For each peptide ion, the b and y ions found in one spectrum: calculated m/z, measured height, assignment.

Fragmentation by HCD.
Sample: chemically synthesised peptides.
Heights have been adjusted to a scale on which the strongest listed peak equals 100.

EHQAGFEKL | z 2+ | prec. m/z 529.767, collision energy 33
132.102	10	y1
260.197	58	y2
267.109	100	b2
389.239	10	y3
395.167	46	b3
464.220	21	b8++
465.246	25	y8++
466.204	13	b4
523.226	17	b5
536.308	5	y4
593.329	19	y5
664.366	33	y6
670.294	48	b6
792.425	35	y7
799.337	32	b7
927.432	4	b8
929.484	2	y8

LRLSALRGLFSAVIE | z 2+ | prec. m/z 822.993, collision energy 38
148.060	25	y1
261.145	49	y2
270.192	33	b2
383.277	4	b3
405.769	16	b7++
434.280	12	b8++
470.309	4	b4
490.822	5	b9++
541.346	9	b5
564.356	12	b10++
607.872	22	b11++
643.391	82	b12++
654.430	12	b6
692.925	100	b13++
749.467	39	b14++
766.451	13	y14++
810.531	4	b7
991.557	5	y9
1104.641	6	y10
1175.678	5	y11
1262.710	18	y12
1285.774	3	b12
1375.794	42	y13
1384.842	3	b13

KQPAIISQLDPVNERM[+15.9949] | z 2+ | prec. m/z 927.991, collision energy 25
166.053	2	y1
257.161	21	b2
322.154	7	y2
425.251	6	b4
451.197	5	y3
538.335	19	b5
565.240	7	y4
651.419	17	b6
715.869	2	y12++
738.451	4	b7
761.361	100	y6
799.914	67	y14++
845.468	3	b15++
863.943	13	y15++
866.509	7	b8
876.388	23	y7
979.594	9	b9
989.472	11	y8
1094.620	54	b10
1117.531	9	y9
1204.563	28	y10
1290.742	3	b12
1317.647	20	y11
1430.731	6	y12
1598.821	30	y14

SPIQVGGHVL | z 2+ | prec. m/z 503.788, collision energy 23
132.102	16	y1
185.092	36	b2
231.170	20	y2
298.176	30	b3
388.706	78	b8++
411.745	33	y8++
425.251	8	y4
426.235	41	b4
438.240	100	b9++
460.272	56	y9++
482.272	71	y5
525.303	40	b5
581.341	79	y6
709.399	53	y7
776.405	47	b8
822.483	39	y8